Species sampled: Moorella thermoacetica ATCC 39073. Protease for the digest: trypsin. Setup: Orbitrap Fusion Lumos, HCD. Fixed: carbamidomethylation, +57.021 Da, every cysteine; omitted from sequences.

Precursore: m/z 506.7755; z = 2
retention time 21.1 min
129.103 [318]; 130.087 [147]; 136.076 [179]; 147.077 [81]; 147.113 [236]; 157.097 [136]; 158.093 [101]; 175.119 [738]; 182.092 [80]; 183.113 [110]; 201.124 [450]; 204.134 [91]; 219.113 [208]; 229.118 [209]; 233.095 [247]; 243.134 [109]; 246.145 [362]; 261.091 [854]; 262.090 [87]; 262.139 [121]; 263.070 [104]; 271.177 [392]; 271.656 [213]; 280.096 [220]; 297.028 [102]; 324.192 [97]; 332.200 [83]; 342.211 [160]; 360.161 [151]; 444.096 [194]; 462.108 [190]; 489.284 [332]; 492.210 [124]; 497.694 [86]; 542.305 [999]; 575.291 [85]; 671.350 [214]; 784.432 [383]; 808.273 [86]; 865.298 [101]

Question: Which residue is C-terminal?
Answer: R (arginine).

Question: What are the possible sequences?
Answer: EVLEPQAAR [very high]

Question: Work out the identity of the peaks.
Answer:
  158.093 y1-NH3
  175.119 y1
  201.124 a2
  229.118 b2
  271.656 y5++
  324.192 b3-H2O
  542.305 y5
  671.350 y6
  784.432 y7

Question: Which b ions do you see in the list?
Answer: b2.